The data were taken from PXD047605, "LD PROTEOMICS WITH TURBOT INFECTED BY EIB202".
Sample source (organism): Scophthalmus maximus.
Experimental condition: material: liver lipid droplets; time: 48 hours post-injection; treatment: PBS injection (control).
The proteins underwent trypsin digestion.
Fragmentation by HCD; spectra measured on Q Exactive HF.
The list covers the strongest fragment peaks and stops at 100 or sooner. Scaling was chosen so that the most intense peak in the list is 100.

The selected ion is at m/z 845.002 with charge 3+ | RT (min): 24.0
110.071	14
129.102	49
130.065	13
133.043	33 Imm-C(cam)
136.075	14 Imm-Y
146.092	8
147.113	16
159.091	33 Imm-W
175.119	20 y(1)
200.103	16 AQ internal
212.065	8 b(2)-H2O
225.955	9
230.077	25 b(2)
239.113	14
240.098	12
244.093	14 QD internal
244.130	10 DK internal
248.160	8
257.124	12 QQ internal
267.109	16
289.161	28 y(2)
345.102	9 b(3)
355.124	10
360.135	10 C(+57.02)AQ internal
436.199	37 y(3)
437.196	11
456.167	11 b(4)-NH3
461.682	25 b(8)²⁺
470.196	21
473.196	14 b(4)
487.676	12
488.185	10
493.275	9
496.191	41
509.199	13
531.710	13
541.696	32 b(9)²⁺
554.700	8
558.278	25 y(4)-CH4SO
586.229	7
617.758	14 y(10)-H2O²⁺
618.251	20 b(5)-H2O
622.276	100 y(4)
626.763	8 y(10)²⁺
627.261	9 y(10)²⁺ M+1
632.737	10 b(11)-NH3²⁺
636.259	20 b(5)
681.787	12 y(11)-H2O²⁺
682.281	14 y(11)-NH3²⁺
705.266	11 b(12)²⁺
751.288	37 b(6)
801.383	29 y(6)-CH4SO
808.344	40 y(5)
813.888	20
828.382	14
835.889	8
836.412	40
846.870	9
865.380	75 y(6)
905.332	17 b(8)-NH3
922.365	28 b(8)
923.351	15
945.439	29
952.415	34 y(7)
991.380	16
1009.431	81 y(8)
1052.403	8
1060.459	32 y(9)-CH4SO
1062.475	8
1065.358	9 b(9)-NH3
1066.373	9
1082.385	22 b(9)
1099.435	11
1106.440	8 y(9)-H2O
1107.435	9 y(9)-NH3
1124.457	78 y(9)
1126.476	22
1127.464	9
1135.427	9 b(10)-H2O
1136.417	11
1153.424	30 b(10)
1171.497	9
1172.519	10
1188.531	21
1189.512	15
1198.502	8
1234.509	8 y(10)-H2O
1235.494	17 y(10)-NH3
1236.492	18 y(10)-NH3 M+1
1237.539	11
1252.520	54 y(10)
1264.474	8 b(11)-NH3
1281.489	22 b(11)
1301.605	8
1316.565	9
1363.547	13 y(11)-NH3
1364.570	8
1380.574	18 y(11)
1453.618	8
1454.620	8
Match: DNDKYDGNC(+57.02)AQQDGSGWWM(+15.99)NR
Confidence: 99%
PTMs: carbamidomethylation on C9 and oxidation on M19; Elemental formula: C103H145N33O39S2; Calculated monoisotopic mass: 2531.9819 Da; Cleavages seen: 18 of 20; Order taken from the database: D1-N2, G7-N8